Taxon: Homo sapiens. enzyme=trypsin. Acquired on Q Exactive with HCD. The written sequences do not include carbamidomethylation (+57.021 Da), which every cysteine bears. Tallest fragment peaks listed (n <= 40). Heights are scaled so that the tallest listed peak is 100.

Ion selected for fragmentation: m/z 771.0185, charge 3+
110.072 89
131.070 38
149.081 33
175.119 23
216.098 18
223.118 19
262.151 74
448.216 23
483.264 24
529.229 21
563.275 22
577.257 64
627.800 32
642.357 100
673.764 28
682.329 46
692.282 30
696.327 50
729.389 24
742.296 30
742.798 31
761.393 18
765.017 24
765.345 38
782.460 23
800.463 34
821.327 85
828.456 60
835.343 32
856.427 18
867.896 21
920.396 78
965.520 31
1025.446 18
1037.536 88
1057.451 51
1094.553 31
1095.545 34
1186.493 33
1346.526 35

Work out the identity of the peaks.
110.072: imm(H); 175.119: y1; 216.098: y4-NH3++; 262.151: y2; 448.216: y4; 483.264: b9++; 529.229: y9++; 563.275: b10++; 577.257: y5; 627.800: b11++; 642.357: b6; 673.764: y11++; 692.282: y6; 696.327: b12++; 729.389: b7; 742.296: y12++; 742.798: y12++ M+1; 765.017: parent-H2O+++; 765.345: parent-NH3+++; 800.463: a8; 821.327: y7; 828.456: b8; 835.343: y14++; 867.896: b15++; 920.396: y8; 965.520: b9; 1025.446: b18++; 1057.451: y9; 1186.493: y10; 1346.526: y11

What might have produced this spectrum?
RVSALN[+0.9840]SVHCEHVEDEGESR [0.95]

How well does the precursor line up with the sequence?
Theoretical m/z = 771.0171, thus error = +1.8 ppm.

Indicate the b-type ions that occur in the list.
b6, b7, b8, b9, b10, b11, b12, b15 and b18.